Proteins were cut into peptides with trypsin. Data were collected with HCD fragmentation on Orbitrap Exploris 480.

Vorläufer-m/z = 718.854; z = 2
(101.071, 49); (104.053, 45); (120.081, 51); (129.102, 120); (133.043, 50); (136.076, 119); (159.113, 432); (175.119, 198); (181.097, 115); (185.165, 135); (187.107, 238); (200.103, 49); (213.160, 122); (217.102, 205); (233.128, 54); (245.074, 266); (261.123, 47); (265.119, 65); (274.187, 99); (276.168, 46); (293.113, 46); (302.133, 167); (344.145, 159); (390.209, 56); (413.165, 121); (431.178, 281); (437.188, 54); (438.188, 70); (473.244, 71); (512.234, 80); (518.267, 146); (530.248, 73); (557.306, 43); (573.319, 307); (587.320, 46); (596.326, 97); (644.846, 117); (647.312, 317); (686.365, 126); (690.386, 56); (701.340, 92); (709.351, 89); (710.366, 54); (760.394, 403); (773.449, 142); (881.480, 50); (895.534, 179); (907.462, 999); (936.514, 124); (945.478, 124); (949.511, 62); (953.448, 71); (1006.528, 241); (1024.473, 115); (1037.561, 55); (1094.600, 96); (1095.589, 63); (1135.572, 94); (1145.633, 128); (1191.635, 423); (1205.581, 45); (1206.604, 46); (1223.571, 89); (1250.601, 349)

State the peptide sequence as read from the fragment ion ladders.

The neutral mass of the precursor (m/z 718.854, 2+) is 1435.693 Da.

y ions: C-terminus first, starting mass water plus a proton (19.018):
y1 175.119: +156.101 = R
y2 276.168: +101.049 = T
y3 390.209: +114.041 = N
y4 518.267: +128.058 = Q
y5 647.312: +129.045 = E
y6 760.394: +113.082 = L/I
y7 907.462: +147.068 = F
y8 1006.528: +99.066 = V
y9 1135.572: +129.044 = E
y10 1250.601: +115.029 = D
Step from the last y ion to MH+: 186.10 = perhaps S + V (order unknown)

From a start of one proton (1.007), the b ions read from the N-terminal end:
b2 187.107: +186.100 = perhaps S + V (order unknown)
b3 302.133: +115.026 = D
b4 431.178: +129.045 = E
b5 530.248: +99.070 = V

These steps get as far as <186.100>DEVFLEQNTR, leaving the gaps open. Leu and Ile weigh the same, so both are written L.

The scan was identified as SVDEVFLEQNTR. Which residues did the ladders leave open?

186.100 = SV (calculated 186.100)
Total: 1435.694 Da calculated, 1435.693 Da from the precursor.

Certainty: very strong, 99%
Matched peaks:
imm(Q)	101.071
imm(F)	120.081
a2	159.113
y1	175.119
b2	187.107
y2	276.168
b3	302.133
int(VDE)	344.145
y3	390.209
b4-H2O	413.165
b4	431.178
b5-H2O	512.234
y4	518.267
b5	530.248
y5	647.312
y6	760.394
y7	907.462
y8	1006.528
y9	1135.572
y10	1250.601